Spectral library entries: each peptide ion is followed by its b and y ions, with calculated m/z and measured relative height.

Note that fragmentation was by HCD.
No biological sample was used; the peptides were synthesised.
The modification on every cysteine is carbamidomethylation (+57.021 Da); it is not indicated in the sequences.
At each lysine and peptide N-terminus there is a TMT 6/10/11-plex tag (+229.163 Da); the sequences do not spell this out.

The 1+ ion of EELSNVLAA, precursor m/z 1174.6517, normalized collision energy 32
359.213   3501 <b1>
488.255   7798 <b2>
601.339   4900 <b3>
688.371   4099 <b4>
802.414   10000 <b5>
901.483   7002 <b6>
1014.567   2100 <b7>
1085.604   400 <b8>

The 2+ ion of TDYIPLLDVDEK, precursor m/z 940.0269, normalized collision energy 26
331.218   600 <b1>
376.276   1400 <y1>
446.245   4500 <b2>
505.318   4800 <y2>
579.334   200 <y8^2>
609.308   2600 <b3>
620.345   600 <y3>
719.414   3201 <y4>
722.392   10000 <b4>
819.445   200 <b5>
834.441   1100 <y5>
932.529   800 <b6>
947.525   500 <y6>
1045.613   900 <b7>
1060.609   300 <y7>
1157.661   9702 <y8>
1160.640   2400 <b8>
1259.708   400 <b9>
1270.746   1000 <y9>
1374.735   2700 <b10>
1433.809   2800 <y10>
1503.778   800 <b11>
1548.836   400 <y11>

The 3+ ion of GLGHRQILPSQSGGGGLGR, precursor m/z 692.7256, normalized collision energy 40
175.119   8101 <y1>
232.140   500 <y2>
287.192   1200 <b1>
297.682   600 <b4^2>
375.732   4600 <b5^2>
400.276   800 <b2>
439.762   2600 <b6^2>
457.297   1500 <b3>
496.304   2400 <b7^2>
516.289   700 <y6>
552.846   2800 <b8^2>
573.310   1600 <y7>
594.356   1300 <b4>
601.372   500 <b9^2>
644.888   700 <b10^2>
660.342   2600 <y8>
708.917   500 <b11^2>
741.910   600 <y15^2>
752.433   500 <b12^2>
788.401   1300 <y9>
809.455   800 <b14^2>
810.440   800 <y16^2>
837.966   600 <b15^2>
838.951   1100 <y17^2>
866.476   1600 <b16^2>
875.433   2400 <y10>
951.529   2000 <b18^2>
972.486   10000 <y11>
1085.570   2400 <y12>
1104.684   900 <b8>
1198.654   1000 <y13>
1326.712   1300 <y14>

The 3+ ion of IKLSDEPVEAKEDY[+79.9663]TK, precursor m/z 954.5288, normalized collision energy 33
343.254   2600 <b1>
376.276   4199 <y1>
477.323   1500 <y2>
508.331   3799 <b5^2>
572.853   2800 <b6^2>
621.379   1899 <b7^2>
661.344   3101 <y6^2>
670.913   2100 <b8^2>
696.862   8398 <y7^2>
700.512   3301 <b2>
720.353   6899 <y3>
735.434   2400 <b9^2>
761.384   2500 <y8^2>
770.953   1100 <b10^2>
813.596   1899 <b3>
835.380   2900 <y4>
859.444   7998 <y10^2>
900.628   500 <b4>
923.966   6401 <y11^2>
949.582   7300 <b11^2>
964.423   1300 <y5>
981.479   500 <y12^2>
1014.103   3101 <b12^2>
1015.655   10000 <b5>
1024.995   1500 <y13^2>
1071.617   8301 <b13^2>
1081.537   1600 <y14^2>
1144.698   3799 <b6>
1193.131   700 <b14^2>
1243.655   700 <b15^2>
1260.166   1200 <y15^2>
1321.681   600 <y6>
1340.819   900 <b8>
1392.718   600 <y7>
1469.862   2000 <b9>
1540.899   700 <b10>

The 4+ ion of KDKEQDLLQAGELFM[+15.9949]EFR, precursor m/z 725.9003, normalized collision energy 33
175.119   1100 <y1>
294.218   100 <b1^2>
322.187   1500 <y2>
351.731   700 <b2^2>
373.171   500 <y5^2>
396.923   400 <b4^3>
429.713   200 <y6^2>
439.610   300 <b5^3>
451.230   800 <y3>
477.952   10000 <b6^3>
515.647   6001 <b7^3>
553.341   6499 <b8^3>
594.881   400 <b4^2>
596.027   9102 <b9^3>
598.265   1600 <y4>
619.706   2500 <b10^3>
638.714   1700 <b11^3>
681.728   2300 <b12^3>
702.455   400 <b2>
716.424   4299 <b6^2>
719.423   600 <b13^3>
745.334   2500 <y5>
772.966   3701 <b7^2>
829.508   3201 <b8^2>
858.418   1100 <y6>
893.538   1500 <b9^2>
929.056   400 <b10^2>
957.567   400 <b11^2>
987.460   500 <y7>
1022.088   900 <b12^2>
1044.482   1500 <y8>
1115.519   1600 <y9>
1243.578   500 <y10>